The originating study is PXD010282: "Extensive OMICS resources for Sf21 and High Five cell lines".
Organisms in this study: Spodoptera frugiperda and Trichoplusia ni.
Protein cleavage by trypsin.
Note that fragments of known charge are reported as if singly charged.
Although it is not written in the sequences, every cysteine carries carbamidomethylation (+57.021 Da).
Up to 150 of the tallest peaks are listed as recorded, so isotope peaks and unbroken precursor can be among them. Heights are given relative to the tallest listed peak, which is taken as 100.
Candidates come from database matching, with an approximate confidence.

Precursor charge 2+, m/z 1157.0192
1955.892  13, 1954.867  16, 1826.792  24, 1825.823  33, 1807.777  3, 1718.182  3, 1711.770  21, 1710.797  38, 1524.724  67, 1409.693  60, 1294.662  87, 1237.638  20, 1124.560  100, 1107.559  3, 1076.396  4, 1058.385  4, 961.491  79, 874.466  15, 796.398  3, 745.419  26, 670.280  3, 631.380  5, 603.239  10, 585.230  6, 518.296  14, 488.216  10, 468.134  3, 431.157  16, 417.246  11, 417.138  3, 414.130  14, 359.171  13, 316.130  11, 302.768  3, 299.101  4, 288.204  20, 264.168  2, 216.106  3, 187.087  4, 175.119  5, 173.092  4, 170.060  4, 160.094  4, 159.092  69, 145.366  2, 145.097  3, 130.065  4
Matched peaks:
* 175.119 = y(1) +R
* 288.204 = y(2) +L
* 417.246 = y(3) +E
* 518.296 = y(4) +T
* 631.380 = y(5) +L
* 745.419 = y(6) +N
* 874.466 = y(7) +E
* 961.491 = y(8) +S
* 1124.560 = y(9) +Y
* 1237.638 = y(10) +L
* 1294.662 = y(11) +G
* 1409.693 = y(12) +D
* 1524.724 = y(13) +D
* 1710.797 = y(14) +W
* 1825.823 = y(15) +D
* 1954.867 = y(16) +E
* 173.092 = b(2) +TA
* 359.171 = b(3) +W
* 488.216 = b(4) +E
* 603.239 = b(5) +D
* 1076.396 = b(9)
* 585.230 = b(5)-H2O
* 1058.385 = b(9)-H2O
* 145.097 = a(2)
* 316.130 = internal-WE
* 417.138 = internal-DWD
* 431.157 = internal-WED
* 159.092 = Imm-W
* 160.094 = Imm-W+i
Putative peptide: TAWEDWDDGLYSENLTELR - firm, 99%
PTMs: none; Molecular formula: C102H145N25O37; Mass error: +0.2 ppm; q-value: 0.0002; From protein: Proteasome assembly chaperone 1 (LOC113498302, A0A7E5W1A8); Protein positions: 14-32; Order taken from the database: T1-A2